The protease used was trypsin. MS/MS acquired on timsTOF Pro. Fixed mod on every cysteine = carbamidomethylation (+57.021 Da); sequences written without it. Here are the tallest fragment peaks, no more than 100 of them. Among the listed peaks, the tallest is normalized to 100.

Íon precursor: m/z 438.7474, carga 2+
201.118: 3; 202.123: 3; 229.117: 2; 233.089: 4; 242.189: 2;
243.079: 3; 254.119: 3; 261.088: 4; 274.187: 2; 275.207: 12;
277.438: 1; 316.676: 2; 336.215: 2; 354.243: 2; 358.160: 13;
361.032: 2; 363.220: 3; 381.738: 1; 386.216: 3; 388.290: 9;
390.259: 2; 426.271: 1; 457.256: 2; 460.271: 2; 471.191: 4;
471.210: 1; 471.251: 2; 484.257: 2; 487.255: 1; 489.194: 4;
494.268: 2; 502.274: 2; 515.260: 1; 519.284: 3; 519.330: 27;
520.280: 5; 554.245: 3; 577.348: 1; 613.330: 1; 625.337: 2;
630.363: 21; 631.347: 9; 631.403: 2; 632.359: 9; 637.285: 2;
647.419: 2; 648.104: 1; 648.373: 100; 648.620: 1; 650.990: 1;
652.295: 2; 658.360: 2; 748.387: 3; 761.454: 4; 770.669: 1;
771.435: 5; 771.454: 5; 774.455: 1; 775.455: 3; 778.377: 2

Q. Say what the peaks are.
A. 229.117 is b2; 243.079 is internal EM-H2O; 261.088 is internal EM; 275.207 is y2; 358.160 is b3; 388.290 is y3; 471.191 is b4-H2O; 487.255 is internal IEMI; 489.194 is b4; 519.330 is y4; 630.363 is y5-H2O; 631.347 is y5-NH3; 648.373 is y5; 761.454 is y6

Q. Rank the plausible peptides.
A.
  DIEMIKK | firm, 98%

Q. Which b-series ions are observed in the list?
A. b2, b3 and b4.

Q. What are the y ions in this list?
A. y2, y3, y4, y5 and y6.

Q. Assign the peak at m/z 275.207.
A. It is y2 at m/z 275.207: the last 2 residues (KK), charge 1+.